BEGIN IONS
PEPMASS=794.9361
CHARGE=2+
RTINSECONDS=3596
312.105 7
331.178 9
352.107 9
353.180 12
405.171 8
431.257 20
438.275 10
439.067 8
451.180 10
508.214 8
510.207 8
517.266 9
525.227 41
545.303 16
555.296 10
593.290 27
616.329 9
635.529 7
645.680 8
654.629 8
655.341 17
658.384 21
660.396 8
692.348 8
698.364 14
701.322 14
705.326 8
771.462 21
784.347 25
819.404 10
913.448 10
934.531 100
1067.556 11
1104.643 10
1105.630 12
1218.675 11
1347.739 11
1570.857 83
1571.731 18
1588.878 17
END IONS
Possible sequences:
1. QIENGIYLINGQVK	0.99
Mods: none | Formula: C71H117N19O22 | Monoisotopic mass: 1587.8621 Da | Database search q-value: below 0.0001 | Protein: Protein odr-4 homolog (ODR4, F1N582) | Precursor neutral mass: 1587.858 Da | Stretches of unproven order: Q1-I2, G5-I6, G11-K14
Assignments: 353.180 (b3-H2O), 431.257 (y4), 525.227 (b5-NH3), 545.303 (y5), 655.341 (b6), 658.384 (y6), 771.462 (y7), 934.531 (y8), 1104.643 (y10), 1218.675 (y11), 1347.739 (y12)

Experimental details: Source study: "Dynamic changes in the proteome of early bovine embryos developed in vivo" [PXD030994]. The biological material was derived from Bos taurus. Protease for the digest: trypsin. Analysis was carried out on timsTOF Pro.